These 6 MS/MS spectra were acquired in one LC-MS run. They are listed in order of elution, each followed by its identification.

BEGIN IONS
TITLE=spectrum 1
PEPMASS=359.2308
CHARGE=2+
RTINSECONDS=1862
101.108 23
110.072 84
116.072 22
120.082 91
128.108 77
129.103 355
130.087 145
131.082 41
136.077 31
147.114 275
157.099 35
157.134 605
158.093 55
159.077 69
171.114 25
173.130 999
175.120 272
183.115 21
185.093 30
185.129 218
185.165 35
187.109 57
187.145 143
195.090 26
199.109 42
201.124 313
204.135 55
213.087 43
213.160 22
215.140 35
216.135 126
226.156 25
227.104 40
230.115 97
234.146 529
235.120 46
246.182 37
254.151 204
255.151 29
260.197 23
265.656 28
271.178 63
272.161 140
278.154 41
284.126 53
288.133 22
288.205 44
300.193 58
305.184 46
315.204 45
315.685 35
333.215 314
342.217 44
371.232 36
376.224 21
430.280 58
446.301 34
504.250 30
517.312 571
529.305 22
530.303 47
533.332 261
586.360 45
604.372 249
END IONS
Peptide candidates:
1. LASIVSK	99%
Modified residues: none | Formula: C32H60N8O10 | Theoretical neutral mass: 716.4432 Da | Backbone bonds with an ion: 6 of 6 | Source protein: Large ribosomal subunit protein uL13 (RPL16A, Q5AB87) | Position in protein: 20-26
Marked peaks: y_1 at 147.114 | y_2 at 234.146 | y_3 at 333.215 | y_4 at 446.301 | y_5 at 533.332 | y_6 at 604.372 | b_2 at 185.129 | b_3 at 272.161 | y_1-H2O at 129.103 | y_1-NH3 at 130.087 | y_2-H2O at 216.135 | y_3-H2O at 315.204 | y_4-NH3++ at 215.140 | y_6-H2O at 586.360 | b_3-H2O at 254.151 | a_2 at 157.134 | internal AS-CO at 131.082 | internal AS at 159.077 | internal SI-CO at 173.130 | internal SI-H2O at 183.115 | internal IV-CO at 185.165 | internal VS at 187.109 | internal SI at 201.124 | internal IV at 213.160 | internal SIV at 300.193 | internal ASIV at 371.232 | K immonium at 101.108

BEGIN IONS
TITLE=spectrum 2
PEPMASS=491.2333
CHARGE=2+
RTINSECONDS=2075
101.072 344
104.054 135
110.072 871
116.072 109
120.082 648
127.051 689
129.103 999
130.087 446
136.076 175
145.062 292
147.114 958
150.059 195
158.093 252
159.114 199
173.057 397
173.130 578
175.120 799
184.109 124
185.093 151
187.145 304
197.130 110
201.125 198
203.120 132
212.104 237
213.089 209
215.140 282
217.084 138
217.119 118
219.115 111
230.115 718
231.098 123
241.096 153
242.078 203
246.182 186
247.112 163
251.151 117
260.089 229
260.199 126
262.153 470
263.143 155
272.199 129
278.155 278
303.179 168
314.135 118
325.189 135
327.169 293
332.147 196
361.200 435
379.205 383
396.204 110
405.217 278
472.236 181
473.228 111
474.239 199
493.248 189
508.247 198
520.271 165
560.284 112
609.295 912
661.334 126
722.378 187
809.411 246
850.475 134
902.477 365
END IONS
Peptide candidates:
1. GDSLTETMK	99%
Modified residues: none | Formula: C39H68N10O17S | Theoretical neutral mass: 980.4485 Da | Backbone bonds with an ion: 7 of 8 | Source protein: Gcf1p (GCF1, Q59QB8) | Position in protein: 179-187
Marked peaks: y_1 at 147.114 | y_2 at 278.155 | y_3 at 379.205 | y_4 at 508.247 | y_5 at 609.295 | y_6 at 722.378 | y_7 at 809.411 | b_2 at 173.057 | b_3 at 260.089 | y_1-H2O at 129.103 | y_1-NH3 at 130.087 | y_7-H2O++ at 396.204 | b_3-H2O at 242.078 | a_2 at 145.062 | internal TET-H2O at 314.135 | internal TET at 332.147 | M immonium at 104.054

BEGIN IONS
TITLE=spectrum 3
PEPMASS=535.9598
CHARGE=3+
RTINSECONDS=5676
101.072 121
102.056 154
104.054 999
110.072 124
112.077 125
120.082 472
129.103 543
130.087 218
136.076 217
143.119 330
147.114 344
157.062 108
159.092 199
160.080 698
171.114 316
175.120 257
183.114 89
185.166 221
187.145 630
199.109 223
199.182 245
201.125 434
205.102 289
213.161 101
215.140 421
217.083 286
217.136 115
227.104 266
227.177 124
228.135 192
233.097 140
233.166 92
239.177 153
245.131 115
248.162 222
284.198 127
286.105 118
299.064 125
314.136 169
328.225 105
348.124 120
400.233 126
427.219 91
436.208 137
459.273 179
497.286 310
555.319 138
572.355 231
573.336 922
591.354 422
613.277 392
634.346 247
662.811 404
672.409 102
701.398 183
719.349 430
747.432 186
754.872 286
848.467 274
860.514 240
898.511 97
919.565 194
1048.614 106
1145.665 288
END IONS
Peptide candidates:
1. MTDIPESLKPFVTK	99%
Modified residues: none | Formula: C73H120N16O22S | Theoretical neutral mass: 1604.8484 Da | Backbone bonds with an ion: 8 of 13 | Source protein: D-arabinono-1,4-lactone oxidase (ALO1, O93852) | Position in protein: 1-14
Marked peaks: y_1 at 147.114 | y_2 at 248.162 | y_5 at 591.354 | y_8 at 919.565 | y_9 at 1048.614 | y_10 at 1145.665 | y_10++ at 573.336 | b_2 at 233.097 | b_3 at 348.124 | y_1-H2O at 129.103 | y_1-NH3 at 130.087 | a_2 at 205.102 | internal PES at 314.136 | internal TDIP at 427.219 | internal PESLK at 555.319 | E immonium at 102.056 | M immonium at 104.054 | F immonium at 120.082

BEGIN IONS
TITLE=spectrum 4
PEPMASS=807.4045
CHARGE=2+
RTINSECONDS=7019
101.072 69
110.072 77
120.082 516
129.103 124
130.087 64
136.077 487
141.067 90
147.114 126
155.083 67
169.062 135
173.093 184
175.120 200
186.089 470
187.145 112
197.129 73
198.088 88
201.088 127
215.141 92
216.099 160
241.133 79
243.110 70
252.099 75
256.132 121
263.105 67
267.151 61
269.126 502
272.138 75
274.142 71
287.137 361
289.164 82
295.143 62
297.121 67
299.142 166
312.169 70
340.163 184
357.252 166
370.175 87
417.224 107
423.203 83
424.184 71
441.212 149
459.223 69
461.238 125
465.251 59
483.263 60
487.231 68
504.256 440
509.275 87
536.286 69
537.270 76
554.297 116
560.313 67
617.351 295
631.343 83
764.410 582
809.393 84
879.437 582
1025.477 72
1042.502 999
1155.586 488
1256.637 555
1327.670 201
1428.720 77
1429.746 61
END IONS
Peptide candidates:
1. ANTATLYDFLSQNR	99%
Modified residues: none | Formula: C70H108N20O24 | Theoretical neutral mass: 1612.7845 Da | Backbone bonds with an ion: 11 of 13 | Source protein: Small ribosomal subunit protein mS29 (CAALFM_C602370CA, A0A1D8PPW1) | Position in protein: 265-278
Marked peaks: y_1 at 175.120 | y_2 at 289.164 | y_3 at 417.224 | y_4 at 504.256 | y_6 at 764.410 | y_7 at 879.437 | y_8 at 1042.502 | y_9 at 1155.586 | y_10 at 1256.637 | y_11 at 1327.670 | y_12 at 1428.720 | b_2 at 186.089 | b_3 at 287.137 | b_5 at 459.223 | y_2-NH3 at 272.138 | y_4-NH3 at 487.231 | y_8-NH3 at 1025.477 | b_2-NH3 at 169.062 | b_3-H2O at 269.126 | b_4-H2O at 340.163 | b_5-H2O at 441.212 | b_6-H2O at 554.297 | internal TA-H2O at 155.083 | internal TA at 173.093 | internal TL-CO at 187.145 | internal TL-H2O at 197.129 | internal NT-H2O at 198.088 | internal TL at 215.141 | internal NT at 216.099 | internal QN at 243.110 | internal TAT-H2O at 256.132 | internal DF at 263.105 | internal TAT at 274.142 | Q immonium at 101.072 | F immonium at 120.082 | Y immonium at 136.077

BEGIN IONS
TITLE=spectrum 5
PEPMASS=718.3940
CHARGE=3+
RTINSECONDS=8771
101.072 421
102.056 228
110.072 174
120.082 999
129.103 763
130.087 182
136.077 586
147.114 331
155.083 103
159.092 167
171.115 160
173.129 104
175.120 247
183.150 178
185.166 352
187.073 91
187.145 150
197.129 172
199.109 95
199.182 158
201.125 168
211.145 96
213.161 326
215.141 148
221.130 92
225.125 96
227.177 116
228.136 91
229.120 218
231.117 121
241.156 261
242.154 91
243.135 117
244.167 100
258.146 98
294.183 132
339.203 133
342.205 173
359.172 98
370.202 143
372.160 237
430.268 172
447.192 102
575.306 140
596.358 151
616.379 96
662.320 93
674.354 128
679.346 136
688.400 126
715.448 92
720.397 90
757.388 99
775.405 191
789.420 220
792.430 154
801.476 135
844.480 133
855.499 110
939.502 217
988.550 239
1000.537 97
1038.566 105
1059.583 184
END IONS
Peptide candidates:
1. LVEVIDAEPTGEVLLDEALK	90%
Modified residues: none | Formula: C96H161N21O34 | Theoretical neutral mass: 2152.1515 Da | Backbone bonds with an ion: 5 of 19 | Source protein: Vacuolar protein sorting-associated protein 74 (CAALFM_C202000WA, A0A1D8PGG5) | Position in protein: 119-138
Marked peaks: y_1 at 147.114 | y_5 at 575.306 | y_7 at 801.476 | b_2 at 213.161 | b_3 at 342.205 | y_1-H2O at 129.103 | y_1-NH3 at 130.087 | a_2 at 185.166 | E immonium at 102.056

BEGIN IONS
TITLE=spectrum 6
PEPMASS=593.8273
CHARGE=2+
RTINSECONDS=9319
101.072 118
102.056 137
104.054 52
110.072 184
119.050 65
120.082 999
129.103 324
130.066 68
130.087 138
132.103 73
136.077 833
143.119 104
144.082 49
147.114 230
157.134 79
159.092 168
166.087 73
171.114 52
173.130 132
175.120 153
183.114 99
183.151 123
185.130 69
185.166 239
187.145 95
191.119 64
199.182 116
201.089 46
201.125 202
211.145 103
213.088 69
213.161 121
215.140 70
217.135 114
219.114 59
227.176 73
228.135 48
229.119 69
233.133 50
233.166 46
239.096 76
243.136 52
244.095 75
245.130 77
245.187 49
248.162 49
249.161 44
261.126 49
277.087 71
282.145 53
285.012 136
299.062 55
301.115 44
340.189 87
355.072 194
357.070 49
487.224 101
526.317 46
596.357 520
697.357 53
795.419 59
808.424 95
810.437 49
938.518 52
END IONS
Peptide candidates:
1. IVENPLEM[+15.9949]LI	90%
Modified residues: oxidation on M8 | Formula: C53H91N11O17S | Theoretical neutral mass: 1185.6315 Da | Backbone bonds with an ion: 4 of 9 | Source protein: Acetyltransferase component of pyruvate dehydrogenase complex (LAT1, Q5AGX8) | Position in protein: 468-477
Marked peaks: y_1 at 132.103 | y_2 at 245.187 | b_2 at 213.161 | b_7 at 795.419 | y_2-H2O at 227.176 | a_2 at 185.166 | E immonium at 102.056 | M immonium at 104.054

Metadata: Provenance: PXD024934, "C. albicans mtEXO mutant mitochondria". Organism: Candida albicans. Conditions of this sample: material: isolated mitochondria; extract: FASP trypsin digest. Digestion protease: trypsin. Spectra were acquired by HCD fragmentation; the instrument was LTQ Orbitrap Elite.